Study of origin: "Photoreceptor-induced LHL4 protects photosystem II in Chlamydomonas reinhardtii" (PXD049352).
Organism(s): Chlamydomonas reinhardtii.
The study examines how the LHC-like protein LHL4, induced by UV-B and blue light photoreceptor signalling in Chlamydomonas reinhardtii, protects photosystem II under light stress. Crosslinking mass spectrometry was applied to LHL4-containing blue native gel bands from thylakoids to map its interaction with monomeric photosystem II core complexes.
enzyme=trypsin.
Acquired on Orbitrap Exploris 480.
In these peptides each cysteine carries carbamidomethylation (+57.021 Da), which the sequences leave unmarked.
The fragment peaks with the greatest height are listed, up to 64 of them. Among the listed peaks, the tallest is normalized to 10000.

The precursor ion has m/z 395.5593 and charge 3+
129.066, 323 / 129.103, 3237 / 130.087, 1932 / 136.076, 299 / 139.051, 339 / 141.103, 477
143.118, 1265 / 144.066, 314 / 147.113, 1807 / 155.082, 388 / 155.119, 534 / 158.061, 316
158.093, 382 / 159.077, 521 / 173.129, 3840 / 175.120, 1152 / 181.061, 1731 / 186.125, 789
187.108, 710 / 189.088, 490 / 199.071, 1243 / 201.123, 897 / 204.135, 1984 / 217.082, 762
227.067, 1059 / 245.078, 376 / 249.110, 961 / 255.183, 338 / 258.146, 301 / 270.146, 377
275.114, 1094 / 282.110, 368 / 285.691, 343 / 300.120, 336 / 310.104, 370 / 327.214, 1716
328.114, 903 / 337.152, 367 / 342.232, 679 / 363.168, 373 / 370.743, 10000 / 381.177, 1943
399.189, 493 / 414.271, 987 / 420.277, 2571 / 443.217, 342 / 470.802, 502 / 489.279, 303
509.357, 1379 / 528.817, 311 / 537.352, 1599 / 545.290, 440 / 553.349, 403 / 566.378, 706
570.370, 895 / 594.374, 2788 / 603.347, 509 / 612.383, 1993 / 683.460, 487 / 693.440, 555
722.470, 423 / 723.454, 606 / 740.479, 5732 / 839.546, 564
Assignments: 129.103 [y1-H2O], 130.087 [y1-NH3], 147.113 [y1], 173.129 [int TV-CO], 186.125 [y2-H2O], 187.108 [y2-NH3], 201.123 [int TV], 204.135 [y2], 217.082 [a2], 227.067 [b2-H2O], 245.078 [b2], 258.146 [int TVG], 285.691 [y5++], 327.214 [int GLR], 328.114 [b3-H2O], 342.232 [y6++], 370.743 [y7++], 414.271 [y4], 420.277 [y8++], 470.802 [y9++], 553.349 [y5-NH3], 570.370 [y5], 683.460 [y6], 723.454 [y7-NH3], 740.479 [y7], 839.546 [y8]
Candidate sequences:
  EDTVGLRPLGK	firm
Modifications: none; Elemental formula: C51H89N15O17; Mass error: -0.0 ppm; Matched intensity: 61%; Backbone bonds with an ion: 8 of 10; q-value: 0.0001; Species: Chlamydomonas reinhardtii